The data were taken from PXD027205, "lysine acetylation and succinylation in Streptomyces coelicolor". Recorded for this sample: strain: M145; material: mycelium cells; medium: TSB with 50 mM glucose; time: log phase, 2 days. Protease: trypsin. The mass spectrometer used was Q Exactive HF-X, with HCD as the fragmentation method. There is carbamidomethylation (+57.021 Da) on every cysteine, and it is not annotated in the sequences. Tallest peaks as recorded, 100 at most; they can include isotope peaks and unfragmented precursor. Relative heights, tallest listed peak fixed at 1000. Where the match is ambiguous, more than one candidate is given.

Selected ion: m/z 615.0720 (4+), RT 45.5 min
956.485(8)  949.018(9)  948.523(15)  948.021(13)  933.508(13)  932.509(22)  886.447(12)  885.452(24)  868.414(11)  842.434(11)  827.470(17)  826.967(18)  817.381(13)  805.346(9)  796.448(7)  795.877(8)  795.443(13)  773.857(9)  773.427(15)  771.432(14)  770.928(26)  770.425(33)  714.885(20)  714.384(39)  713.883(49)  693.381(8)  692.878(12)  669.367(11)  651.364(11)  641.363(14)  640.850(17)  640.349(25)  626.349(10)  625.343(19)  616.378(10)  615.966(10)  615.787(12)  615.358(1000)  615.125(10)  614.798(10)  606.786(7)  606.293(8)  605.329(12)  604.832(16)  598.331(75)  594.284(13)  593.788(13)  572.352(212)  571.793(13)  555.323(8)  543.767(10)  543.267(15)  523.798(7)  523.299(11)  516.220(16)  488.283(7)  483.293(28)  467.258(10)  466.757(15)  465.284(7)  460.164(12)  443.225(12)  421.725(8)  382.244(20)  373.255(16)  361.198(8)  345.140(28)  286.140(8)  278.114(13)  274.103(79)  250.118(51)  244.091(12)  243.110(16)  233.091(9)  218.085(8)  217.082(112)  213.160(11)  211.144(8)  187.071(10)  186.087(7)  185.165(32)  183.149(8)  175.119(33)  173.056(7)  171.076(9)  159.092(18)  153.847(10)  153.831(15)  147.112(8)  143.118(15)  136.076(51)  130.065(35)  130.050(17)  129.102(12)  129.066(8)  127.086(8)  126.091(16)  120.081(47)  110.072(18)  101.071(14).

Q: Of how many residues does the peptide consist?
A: Residues: 21.

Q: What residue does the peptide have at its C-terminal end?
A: Arginine, i.e. R.

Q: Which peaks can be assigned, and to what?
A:
ion	m/z
y1	175.119
y3	373.255
y4	488.283
y5	625.343
y6	795.443
y7	932.509
y7^2+	466.757
y8^2+	523.299
y9^2+	604.832
y10^2+	640.349
y11^2+	713.883
y12^2+	770.425
y13^2+	826.967
y16^2+	948.021
b2	278.114
b8	805.346
a2	250.118
internal GGQ	243.110
internal DGL	286.140
imm. Q	101.071
imm. H	110.072
imm. F	120.081
imm. K(ac)-17	126.091
imm. Y	136.076
imm. K(ac)	143.118
y7^2+ 13C	467.258
y8^2+ 13C	523.798
y9^2+ 13C	605.329
y5 13C	626.349
y10^2+ 13C	640.850
y11^2+ 13C	714.384
y11^2+ 13C2	714.885
y12^2+ 13C	770.928
y12^2+ 13C2	771.432
y6 13C	796.448
y13^2+ 13C	827.470
y7 13C	933.508
y16^2+ 13C	948.523
y16^2+ 13C2	949.018

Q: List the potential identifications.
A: NYDGLGGQLLFAYLHK(+42.01)HDVVR (99%)